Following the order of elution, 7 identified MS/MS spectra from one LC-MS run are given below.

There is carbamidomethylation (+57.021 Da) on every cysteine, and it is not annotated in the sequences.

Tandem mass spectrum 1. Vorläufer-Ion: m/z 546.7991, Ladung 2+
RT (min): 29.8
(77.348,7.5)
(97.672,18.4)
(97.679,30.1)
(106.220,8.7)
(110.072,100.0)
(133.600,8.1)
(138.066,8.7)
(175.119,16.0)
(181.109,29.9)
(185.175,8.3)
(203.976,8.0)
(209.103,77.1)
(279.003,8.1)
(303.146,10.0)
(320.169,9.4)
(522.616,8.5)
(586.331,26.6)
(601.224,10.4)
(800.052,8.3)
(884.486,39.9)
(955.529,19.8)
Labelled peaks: 175.119 = y1 +R, 586.331 = y5, 884.486 = y8 +ANL, 955.529 = y9 +A, 209.103 = b2 +HA, 181.109 = a2, 110.072 = immonium H
Matches:
#1 HAANLPVSQR | 0.90
Modifications: none
Protein's organism: Leishmania tarentolae

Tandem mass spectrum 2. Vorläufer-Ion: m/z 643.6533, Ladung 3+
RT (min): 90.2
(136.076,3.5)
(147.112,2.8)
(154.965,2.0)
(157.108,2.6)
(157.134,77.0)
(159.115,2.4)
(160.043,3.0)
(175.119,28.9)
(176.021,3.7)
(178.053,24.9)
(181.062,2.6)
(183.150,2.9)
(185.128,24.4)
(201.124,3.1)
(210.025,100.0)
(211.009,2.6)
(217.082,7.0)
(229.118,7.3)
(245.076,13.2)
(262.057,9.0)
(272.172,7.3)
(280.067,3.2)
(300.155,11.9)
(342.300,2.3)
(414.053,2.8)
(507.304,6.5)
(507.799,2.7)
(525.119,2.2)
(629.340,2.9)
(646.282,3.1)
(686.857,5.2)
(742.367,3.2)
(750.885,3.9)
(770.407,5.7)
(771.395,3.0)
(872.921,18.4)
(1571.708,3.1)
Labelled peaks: 175.119 = y1 +R, 507.304 = y8(2+), 629.340 = y10(2+) +ED, 686.857 = y11(2+) +D, 750.885 = y12(2+) +Q, 872.921 = y14(2+) +DE, 185.128 = b2 +AL, 300.155 = b3 +D, 157.108 = y1-H2O, 770.407 = y6-NH3, 742.367 = y12-NH3(2+), 157.134 = a2, 201.124 = int. LD-CO, 217.082 = int. DE-CO, 229.118 = int. LD, 245.076 = int. DE, 136.076 = immonium Y
Matches:
#1 ALDEQDEDLLGYRVHR | 0.90
Modifications: none
Protein's organism: Leishmania tarentolae

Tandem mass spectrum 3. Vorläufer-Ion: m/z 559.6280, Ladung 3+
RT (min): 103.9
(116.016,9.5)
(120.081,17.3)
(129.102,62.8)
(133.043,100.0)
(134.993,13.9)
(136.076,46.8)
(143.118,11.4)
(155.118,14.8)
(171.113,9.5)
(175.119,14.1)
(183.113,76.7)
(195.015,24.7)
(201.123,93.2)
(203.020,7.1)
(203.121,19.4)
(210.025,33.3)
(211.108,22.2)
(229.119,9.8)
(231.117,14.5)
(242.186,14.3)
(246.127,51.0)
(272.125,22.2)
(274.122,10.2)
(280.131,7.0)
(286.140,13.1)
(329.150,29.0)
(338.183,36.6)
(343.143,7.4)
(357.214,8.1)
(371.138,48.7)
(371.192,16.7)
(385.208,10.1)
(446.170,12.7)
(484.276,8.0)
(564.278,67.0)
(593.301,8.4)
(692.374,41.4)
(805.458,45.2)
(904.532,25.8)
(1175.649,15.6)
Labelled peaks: 175.119 = y1 +R, 338.183 = y2 +Y, 564.278 = y4 +PE, 692.374 = y5 +K, 805.458 = y6 +L, 904.532 = y7 +V, 1175.649 = y10 +GDV, 229.119 = b2 +EV, 211.108 = b2-H2O, 371.138 = b3-H2O, 201.123 = a2, 143.118 = int. LG-CO, 171.113 = int. LG, 242.186 = int. LK, 246.127 = int. CL-CO, 272.125 = int. GDV, 274.122 = int. CL, 286.140 = int. LGD, 371.192 = int. GDVV, 385.208 = int. LGDV, 446.170 = int. CLGD, 133.043 = immonium C(cam), 136.076 = immonium Y
Matches:
#1 EVCLGDVVLKPEYR | 0.99
Modifications: only the fixed ones
Protein's organism: Leishmania tarentolae

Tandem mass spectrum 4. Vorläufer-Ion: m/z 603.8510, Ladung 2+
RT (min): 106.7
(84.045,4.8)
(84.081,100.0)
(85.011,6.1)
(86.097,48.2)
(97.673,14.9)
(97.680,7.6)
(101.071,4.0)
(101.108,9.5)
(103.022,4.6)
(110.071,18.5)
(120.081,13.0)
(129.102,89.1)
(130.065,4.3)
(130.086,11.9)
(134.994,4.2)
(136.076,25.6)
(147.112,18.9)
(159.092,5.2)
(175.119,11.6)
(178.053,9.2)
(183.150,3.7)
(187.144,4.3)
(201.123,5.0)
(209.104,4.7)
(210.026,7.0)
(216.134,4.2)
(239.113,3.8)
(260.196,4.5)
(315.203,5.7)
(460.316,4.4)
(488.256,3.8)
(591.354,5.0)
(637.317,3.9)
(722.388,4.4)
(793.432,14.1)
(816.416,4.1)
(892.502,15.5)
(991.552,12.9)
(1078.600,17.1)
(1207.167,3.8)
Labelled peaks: 147.112 = y1 +K, 260.196 = y2 +L, 460.316 = y4 +SL, 591.354 = y5 +M, 722.388 = y6 +M, 793.432 = y7 +A, 892.502 = y8 +V, 1078.600 = y10 +SV, 216.134 = b2 +KS, 315.203 = b3 +V, 129.102 = y1-H2O, 130.086 = y1-NH3, 816.416 = b8-H2O, 101.108 = a1, 84.081 = immonium K-NH3, 86.097 = immonium L/I
Matches:
#1 KSVVAMMSLLK | 0.99
Modifications: none
Protein's organism: Leishmania tarentolae

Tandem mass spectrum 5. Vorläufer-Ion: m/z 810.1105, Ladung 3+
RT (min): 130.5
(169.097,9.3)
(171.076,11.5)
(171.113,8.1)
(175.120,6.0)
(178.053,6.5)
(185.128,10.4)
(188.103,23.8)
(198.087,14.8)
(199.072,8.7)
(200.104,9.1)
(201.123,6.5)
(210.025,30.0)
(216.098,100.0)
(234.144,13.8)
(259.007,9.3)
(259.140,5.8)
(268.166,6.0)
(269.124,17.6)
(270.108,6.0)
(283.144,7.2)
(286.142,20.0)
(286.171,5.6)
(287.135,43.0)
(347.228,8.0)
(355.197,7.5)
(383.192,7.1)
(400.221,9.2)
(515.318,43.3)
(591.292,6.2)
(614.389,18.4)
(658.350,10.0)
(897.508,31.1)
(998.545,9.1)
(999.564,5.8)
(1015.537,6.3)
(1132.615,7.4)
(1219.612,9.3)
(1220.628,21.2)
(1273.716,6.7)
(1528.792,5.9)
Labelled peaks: 234.144 = y2 +SK, 347.228 = y3 +L, 515.318 = y5 +PA, 614.389 = y6 +V, 897.508 = y9 +PAD, 998.545 = y10 +T, 1273.716 = y12 +FK, 216.098 = b2 +NT, 287.135 = b3 +A, 400.221 = b4 +L, 201.123 = y4-NH3(2+), 1528.792 = y15-H2O, 198.087 = b2-H2O, 199.072 = b2-NH3, 269.124 = b3-H2O, 270.108 = b3-NH3, 383.192 = b4-NH3, 188.103 = a2, 259.140 = a3, 169.097 = int. PA, 171.113 = int. LG, 185.128 = int. AL, 200.104 = int. AQ, 268.166 = int. VPA, 286.142 = int. GID
Matches:
#1 NTALAQLGIDSAFKTPADVPALSK | 0.90
Modifications: none
Protein's organism: Leishmania tarentolae

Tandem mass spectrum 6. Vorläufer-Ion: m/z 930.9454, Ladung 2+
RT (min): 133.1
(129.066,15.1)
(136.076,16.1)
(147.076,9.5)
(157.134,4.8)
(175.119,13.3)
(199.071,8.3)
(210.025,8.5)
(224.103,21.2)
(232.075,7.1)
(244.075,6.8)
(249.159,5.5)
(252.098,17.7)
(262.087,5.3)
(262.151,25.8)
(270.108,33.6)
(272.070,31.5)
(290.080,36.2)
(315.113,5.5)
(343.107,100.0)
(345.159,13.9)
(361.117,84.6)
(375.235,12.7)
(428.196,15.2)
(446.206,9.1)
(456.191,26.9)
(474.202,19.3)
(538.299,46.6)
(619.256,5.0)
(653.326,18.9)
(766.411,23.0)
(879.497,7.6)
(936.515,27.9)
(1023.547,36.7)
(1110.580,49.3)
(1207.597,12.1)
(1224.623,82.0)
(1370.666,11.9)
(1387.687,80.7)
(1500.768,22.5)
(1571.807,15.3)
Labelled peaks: 175.119 = y1 +R, 262.151 = y2 +S, 375.235 = y3 +I, 538.299 = y4 +Y, 653.326 = y5 +D, 766.411 = y6 +L, 879.497 = y7 +L, 936.515 = y8 +G, 1023.547 = y9 +S, 1110.580 = y10 +S, 1224.623 = y11 +N, 1387.687 = y12 +Y, 1500.768 = y13 +L, 1571.807 = y14 +A, 290.080 = b2 +EC, 361.117 = b3 +A, 474.202 = b4 +L, 1207.597 = y11-NH3, 1370.666 = y12-NH3, 272.070 = b2-H2O, 343.107 = b3-H2O, 456.191 = b4-H2O, 619.256 = b5-H2O, 262.087 = a2, 446.206 = a4, 232.075 = int. CA, 345.159 = int. CAL, 136.076 = immonium Y
Matches:
#1 ECALYNSSGLLDYISR | 0.99
Modifications: only the fixed ones
Protein's organism: Leishmania tarentolae

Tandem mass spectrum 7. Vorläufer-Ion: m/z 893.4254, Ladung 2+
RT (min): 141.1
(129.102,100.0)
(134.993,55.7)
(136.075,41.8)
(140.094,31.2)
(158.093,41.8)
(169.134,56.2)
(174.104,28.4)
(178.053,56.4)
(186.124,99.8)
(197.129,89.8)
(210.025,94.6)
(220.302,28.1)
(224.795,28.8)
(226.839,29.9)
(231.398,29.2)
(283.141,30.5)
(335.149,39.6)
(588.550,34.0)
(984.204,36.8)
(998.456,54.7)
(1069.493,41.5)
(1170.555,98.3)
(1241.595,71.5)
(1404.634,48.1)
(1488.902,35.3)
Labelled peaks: 335.149 = y2 +CR, 998.456 = y8, 1069.493 = y9 +A, 1170.555 = y10 +T, 1241.595 = y11 +A, 1404.634 = y12 +Y, 283.141 = b3 +NAP, 158.093 = a2, 136.075 = immonium Y
Matches:
#1 NAPVYATAMSQFAVCR | 0.90
Modifications: only the fixed ones
Protein's organism: Leishmania tarentolae

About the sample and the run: Species in the dataset: Leishmania tarentolae and Trypanosoma cruzi cruzi. Digestion enzyme: trypsin. Note that the data were acquired on Q Exactive with HCD fragmentation.